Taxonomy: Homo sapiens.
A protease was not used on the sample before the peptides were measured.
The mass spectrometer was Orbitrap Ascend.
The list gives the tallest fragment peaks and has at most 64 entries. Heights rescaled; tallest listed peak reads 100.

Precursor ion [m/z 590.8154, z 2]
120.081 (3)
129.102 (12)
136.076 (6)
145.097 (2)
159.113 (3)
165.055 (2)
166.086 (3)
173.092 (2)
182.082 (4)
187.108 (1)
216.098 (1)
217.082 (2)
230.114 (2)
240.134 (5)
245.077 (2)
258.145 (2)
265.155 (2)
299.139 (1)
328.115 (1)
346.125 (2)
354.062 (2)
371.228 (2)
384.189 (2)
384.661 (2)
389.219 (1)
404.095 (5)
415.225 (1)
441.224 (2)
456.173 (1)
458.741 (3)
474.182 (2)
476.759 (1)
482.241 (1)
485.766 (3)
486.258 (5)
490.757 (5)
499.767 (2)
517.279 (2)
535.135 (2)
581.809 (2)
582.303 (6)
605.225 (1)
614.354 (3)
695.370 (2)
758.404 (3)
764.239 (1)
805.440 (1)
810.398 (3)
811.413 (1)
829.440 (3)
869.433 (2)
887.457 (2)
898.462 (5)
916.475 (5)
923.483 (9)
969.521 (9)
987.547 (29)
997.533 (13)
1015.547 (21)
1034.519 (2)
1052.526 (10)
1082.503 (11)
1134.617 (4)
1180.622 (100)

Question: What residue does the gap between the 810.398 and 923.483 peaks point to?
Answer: Spacing 113.085 -> leucine or isoleucine (L/I), residue mass 113.084.

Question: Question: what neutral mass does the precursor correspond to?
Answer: In daltons, 1179.616, from (m/z − 1.00728) × 2.

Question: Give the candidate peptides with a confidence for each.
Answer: KELDKSQSVF
Probability correct: 0.99
Not ruled out: nothing close

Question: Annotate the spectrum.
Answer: y1 = 166.086; y2 = 265.155; y6 = 695.370; y7 = 810.398; y8 = 923.483; y9 = 1052.526; b2 = 258.145; b3 = 371.228; b4 = 486.258; b5 = 614.354; b7 = 829.440; b7^2+ = 415.225; b8 = 916.475; b8^2+ = 458.741; b9 = 1015.547; y9-H2O = 1034.519; b2-H2O = 240.134; b8-H2O = 898.462; b9-H2O = 997.533; b9-NH3^2+ = 499.767; a9 = 987.547; prec-H2O^2+ = 581.809; prec-NH3^2+ = 582.303; prec = 1180.622; imm(F) = 120.081